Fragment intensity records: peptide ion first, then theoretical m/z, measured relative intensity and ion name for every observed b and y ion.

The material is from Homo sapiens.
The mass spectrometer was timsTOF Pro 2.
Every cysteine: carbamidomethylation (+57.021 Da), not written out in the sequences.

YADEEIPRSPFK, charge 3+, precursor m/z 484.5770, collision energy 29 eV
{731.42, 100}(y6) {644.83, 46}(y11 2+)
{608.22, 41}(b5) {551.80, 39}(y9 2+)
{366.21, 37}(y6 2+) {422.76, 35}(y7 2+)
{844.50, 30}(y7) {973.55, 28}(y8)
{294.18, 24}(y2) {1102.59, 23}(y9)
{609.31, 22}(y10 2+) {478.27, 19}(y4)
{634.37, 19}(y5) {487.28, 16}(y8 2+)
{391.23, 15}(y3) {479.18, 12}(b4)
{235.11, 8}(b2)

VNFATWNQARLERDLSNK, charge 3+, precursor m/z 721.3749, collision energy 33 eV
{815.43, 100}(y13 2+) {851.43, 94}(b14 2+)
{565.82, 83}(y9 2+) {651.34, 82}(b11 2+)
{719.35, 77}(b6) {865.95, 77}(y14 2+)
{975.00, 68}(y16 2+) {722.39, 66}(y12 2+)
{861.44, 63}(y7) {1032.02, 59}(y17 2+)
{361.19, 52}(b3) {901.47, 50}(y15 2+)
{461.27, 40}(y4)

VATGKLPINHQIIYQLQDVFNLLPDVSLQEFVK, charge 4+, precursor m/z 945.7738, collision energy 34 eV
{1310.24, 100}(b23 2+) {1161.61, 94}(y10)
{581.31, 91}(y10 2+) {774.95, 82}(b14 2+)
{949.54, 75}(y8) {637.85, 70}(y11 2+)
{1066.60, 66}(b19 2+) {693.42, 59}(b13 2+)
{1140.13, 56}(b20 2+) {1253.69, 56}(b22 2+)
{580.33, 55}(b11 2+) {874.49, 55}(y15 2+)
{824.95, 53}(y14 2+) {932.00, 52}(y16 2+)
{1311.21, 51}(y22 2+) {1017.06, 49}(b18 2+)
{1274.70, 49}(y11) {838.98, 46}(b15 2+)
{522.29, 43}(y4) {959.55, 39}(b17 2+)
{895.52, 38}(b16 2+) {1254.67, 36}(y21 2+)
{636.87, 35}(b12 2+) {1501.83, 34}(y13)
{763.43, 28}(y6) {850.47, 27}(y7)
{1064.56, 27}(y9) {1197.15, 23}(b21 2+)

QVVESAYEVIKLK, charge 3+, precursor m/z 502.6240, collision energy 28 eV
{600.44, 100}(y5) {892.55, 66}(y7)
{525.81, 53}(y9 2+) {501.38, 49}(y4)
{729.49, 49}(y6) {639.87, 47}(y11 2+)
{446.78, 34}(y7 2+) {543.28, 32}(b5)
{1050.62, 32}(y9) {228.13, 30}(b2)
{482.30, 30}(y8 2+) {260.20, 30}(y2)
{300.73, 29}(y5 2+) {388.29, 28}(y3)
{623.84, 26}(b11 2+) {906.42, 23}(b8)
{590.33, 21}(y10 2+) {614.31, 15}(b6)
{456.25, 14}(b4) {963.59, 13}(y8)
{689.40, 12}(y12 2+) {777.38, 7}(b7)
{1179.66, 5}(y10)

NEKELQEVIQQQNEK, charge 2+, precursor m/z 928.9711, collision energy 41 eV
{646.32, 100}(y5) {887.46, 93}(y7)
{614.31, 90}(b5) {501.23, 78}(b4)
{390.20, 69}(y3) {372.19, 65}(b3)
{1339.69, 65}(b11) {742.37, 51}(b6)
{1115.57, 43}(y9) {1243.63, 31}(y10)
{774.37, 18}(y6) {1083.57, 14}(b9)

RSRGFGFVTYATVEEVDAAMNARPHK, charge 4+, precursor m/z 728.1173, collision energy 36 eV
{786.40, 100}(b14 2+) {853.45, 85}(y7)
{850.92, 82}(b15 2+) {957.97, 76}(b17 2+)
{834.41, 63}(y15 2+) {722.41, 57}(y6)
{605.31, 47}(y11 2+) {721.88, 46}(b13 2+)
{924.48, 44}(y8) {672.35, 41}(b12 2+)
{900.46, 39}(b16 2+) {621.82, 38}(b11 2+)
{381.22, 37}(y3) {498.26, 34}(y9 2+)
{1110.55, 33}(y10) {1029.01, 32}(b19 2+)
{555.78, 31}(y10 2+) {537.33, 28}(y4)
{427.23, 28}(y7 2+) {586.30, 28}(b10 2+)
{669.83, 27}(y12 2+) {404.71, 27}(b7 2+)
{1227.10, 26}(y22 2+) {993.49, 24}(b18 2+)
{361.71, 22}(y6 2+) {462.75, 22}(y8 2+)
{504.77, 22}(b9 2+) {783.89, 22}(y14 2+)
{1467.70, 22}(y13) {1001.99, 21}(y18 2+)
{331.18, 21}(b6 2+) {400.24, 20}(b3)
{608.36, 20}(y5) {1187.07, 20}(b22 2+)
{995.52, 20}(y9) {1094.53, 20}(b20 2+)
{1209.62, 19}(y11) {869.93, 18}(y16 2+)
{808.42, 17}(b7) {734.35, 16}(y13 2+)
{907.49, 16}(b8) {457.26, 15}(b4)
{284.17, 13}(y2) {1008.54, 12}(b9)
{1151.55, 11}(b21 2+) {1051.52, 11}(y19 2+)
{1171.60, 11}(b10) {951.46, 10}(y17 2+)
{1338.66, 9}(y12) {454.25, 7}(b8 2+)
{661.35, 2}(b6)

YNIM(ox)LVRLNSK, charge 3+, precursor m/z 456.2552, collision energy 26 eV
{545.33, 100}(y9 2+) {602.35, 69}(y10 2+)
{415.27, 63}(y7 2+) {829.53, 51}(y7)
{488.78, 48}(y8 2+) {976.56, 37}(y8)
{617.37, 28}(y5) {716.44, 25}(y6)

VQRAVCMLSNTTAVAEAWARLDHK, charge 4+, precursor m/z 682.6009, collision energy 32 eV
{845.41, 100}(b7) {885.45, 95}(y16 2+)
{683.86, 91}(y12 2+) {841.93, 82}(y15 2+)
{523.27, 72}(b9 2+) {784.91, 71}(y14 2+)
{958.50, 53}(b8) {479.75, 52}(b8 2+)
{714.37, 51}(b6) {580.29, 48}(b10 2+)
{648.35, 47}(y11 2+) {423.21, 45}(b7 2+)
{554.34, 43}(b5) {598.81, 38}(y10 2+)
{498.77, 36}(y8 2+) {357.69, 34}(b6 2+)
{563.29, 31}(y9 2+) {1007.51, 31}(y18 2+)
{1159.57, 29}(b10) {284.17, 28}(y2)
{630.81, 26}(b11 2+) {941.99, 24}(y17 2+)
{925.50, 19}(y7) {734.39, 18}(y13 2+)
{1125.58, 17}(y9) {716.86, 16}(b13 2+)
{334.70, 16}(y5 2+) {1045.53, 15}(b9)
{739.42, 13}(y6) {1260.62, 12}(b11)
{455.27, 12}(b4) {1087.53, 12}(y19 2+)
{1366.72, 12}(y12) {668.38, 10}(y5)
{801.91, 10}(b15 2+) {399.20, 10}(y3)
{512.28, 10}(y4) {1295.69, 9}(y11)
{1196.62, 8}(y10) {277.67, 8}(b5 2+)
{996.54, 8}(y8) {384.24, 7}(b3)
{1108.56, 7}(b20 2+) {1222.61, 7}(b22 2+)

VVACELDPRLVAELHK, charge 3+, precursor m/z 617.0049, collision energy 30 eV
{531.82, 100}(y9 2+) {825.94, 99}(y14 2+)
{790.42, 60}(y13 2+) {726.88, 40}(b13 2+)
{787.37, 40}(b7) {645.88, 32}(y11 2+)
{875.47, 24}(y15 2+) {672.34, 23}(b6)
{397.26, 22}(y3) {710.40, 19}(y12 2+)
{626.84, 19}(b11 2+) {589.34, 18}(y10 2+)
{559.25, 17}(b5) {1062.64, 14}(y9)
{1565.84, 5}(b14)